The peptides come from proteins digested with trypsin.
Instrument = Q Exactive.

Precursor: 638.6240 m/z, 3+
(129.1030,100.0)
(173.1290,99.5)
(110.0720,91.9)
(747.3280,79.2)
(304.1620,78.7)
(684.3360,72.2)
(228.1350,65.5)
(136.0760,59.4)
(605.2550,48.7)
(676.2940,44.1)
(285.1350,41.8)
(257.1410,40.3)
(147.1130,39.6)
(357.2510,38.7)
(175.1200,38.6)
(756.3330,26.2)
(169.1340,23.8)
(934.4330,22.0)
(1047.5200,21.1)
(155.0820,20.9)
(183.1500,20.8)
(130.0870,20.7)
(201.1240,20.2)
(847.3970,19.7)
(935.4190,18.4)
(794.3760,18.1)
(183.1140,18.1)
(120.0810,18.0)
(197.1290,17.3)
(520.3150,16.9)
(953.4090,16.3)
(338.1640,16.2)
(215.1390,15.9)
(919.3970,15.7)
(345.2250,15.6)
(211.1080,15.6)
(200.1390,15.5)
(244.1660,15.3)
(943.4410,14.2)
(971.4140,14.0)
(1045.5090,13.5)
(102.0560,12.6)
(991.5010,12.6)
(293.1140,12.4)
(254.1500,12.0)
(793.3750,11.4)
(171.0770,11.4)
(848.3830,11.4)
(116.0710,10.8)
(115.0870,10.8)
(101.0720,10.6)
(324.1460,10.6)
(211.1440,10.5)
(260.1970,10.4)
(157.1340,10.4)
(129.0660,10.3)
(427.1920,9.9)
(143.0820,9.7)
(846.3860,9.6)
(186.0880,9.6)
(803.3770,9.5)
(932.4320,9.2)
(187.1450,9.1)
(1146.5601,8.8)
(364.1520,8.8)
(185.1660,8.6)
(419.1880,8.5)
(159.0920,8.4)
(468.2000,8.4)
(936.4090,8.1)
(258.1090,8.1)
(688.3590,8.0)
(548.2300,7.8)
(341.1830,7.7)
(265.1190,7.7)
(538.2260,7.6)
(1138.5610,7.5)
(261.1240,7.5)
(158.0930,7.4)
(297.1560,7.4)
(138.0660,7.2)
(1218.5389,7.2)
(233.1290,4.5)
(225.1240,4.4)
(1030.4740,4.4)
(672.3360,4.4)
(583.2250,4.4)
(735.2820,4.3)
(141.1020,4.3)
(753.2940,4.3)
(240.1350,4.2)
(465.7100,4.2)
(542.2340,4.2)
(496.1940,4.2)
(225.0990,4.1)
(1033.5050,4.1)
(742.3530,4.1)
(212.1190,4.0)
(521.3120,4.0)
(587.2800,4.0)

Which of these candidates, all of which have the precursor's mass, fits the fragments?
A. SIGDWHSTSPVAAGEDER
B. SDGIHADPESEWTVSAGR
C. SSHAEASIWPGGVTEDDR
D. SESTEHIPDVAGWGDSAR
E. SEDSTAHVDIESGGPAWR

Chosen: A (SIGDWHSTSPVAAGEDER). Ion types: b and y; matched: 13 for A, 1 for B, 2 for C, 1 for D and 1 for E.

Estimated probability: 0.99
Annotated peaks: [(102.0560, "imm(E)"), (110.0720, "imm(H)"), (158.0930, "y1-17"), (159.0920, "imm(W)"), (173.1290, "a2"), (175.1200, "y1"), (183.1140, "b2-18"), (201.1240, "b2"), (240.1350, "b3-18"), (258.1090, "internal-AGE"), (304.1620, "y2"), (419.1880, "y3"), (496.1940, "internal-GDWH"), (548.2300, "y4"), (605.2550, "y5"), (676.2940, "y6"), (747.3280, "y7"), (846.3860, "y8"), (848.3830, "y16-18^2"), (943.4410, "y9"), (953.4090, "b9-18"), (971.4140, "b9"), (1030.4740, "y10"), (1218.5389, "y12")]